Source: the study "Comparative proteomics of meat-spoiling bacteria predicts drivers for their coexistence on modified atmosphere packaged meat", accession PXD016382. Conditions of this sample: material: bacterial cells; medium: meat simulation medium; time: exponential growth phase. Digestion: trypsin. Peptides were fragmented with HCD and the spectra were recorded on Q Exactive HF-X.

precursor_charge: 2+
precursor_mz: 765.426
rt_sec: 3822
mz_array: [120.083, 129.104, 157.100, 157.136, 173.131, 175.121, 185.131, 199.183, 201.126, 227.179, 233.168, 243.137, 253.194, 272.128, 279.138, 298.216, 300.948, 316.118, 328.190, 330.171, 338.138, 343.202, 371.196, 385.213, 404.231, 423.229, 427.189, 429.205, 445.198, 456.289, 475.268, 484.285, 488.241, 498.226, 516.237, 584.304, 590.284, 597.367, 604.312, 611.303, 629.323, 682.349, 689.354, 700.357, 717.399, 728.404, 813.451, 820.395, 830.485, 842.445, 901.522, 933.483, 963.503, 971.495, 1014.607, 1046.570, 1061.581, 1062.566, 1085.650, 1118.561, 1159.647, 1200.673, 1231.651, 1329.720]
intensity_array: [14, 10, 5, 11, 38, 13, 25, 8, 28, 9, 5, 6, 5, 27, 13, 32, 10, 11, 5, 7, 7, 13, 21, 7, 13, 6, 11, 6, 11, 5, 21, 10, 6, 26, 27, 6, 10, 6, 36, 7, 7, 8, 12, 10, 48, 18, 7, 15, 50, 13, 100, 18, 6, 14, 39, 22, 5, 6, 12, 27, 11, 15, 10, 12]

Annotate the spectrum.
157.136: internal-AI-28, 173.131: a2, 175.121: y1, 185.131: internal-AI, 199.183: internal-LI-28, 201.126: b2, 227.179: internal-LI, 243.137: internal-LE, 298.216: internal-IAL, 316.118: internal-EDA, 330.171: b3, 404.231: y4, 427.189: b4-18, 429.205: internal-LEDA, 445.198: b4, 475.268: y5, 488.241: a5, 498.226: b5-18, 516.237: b5, 604.312: y6, 629.323: b6, 682.349: b7-18, 700.357: b7, 717.399: y7, 813.451: b8, 830.485: y8, 901.522: y9, 1014.607: y10, 1085.650: y11, 1200.673: y12, 1329.720: y13

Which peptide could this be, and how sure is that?
SLEDAIALIEAGATR 99%
Apparently also in the isolation window: GVDVILLMVNAEEK (2+), giving 157.100: b2, 272.128: b3, 371.196: b4, 484.285: b5, 590.284: y5, 597.367: b6, 689.354: y6, 820.395: y7, 933.483: y8, 1046.570: y9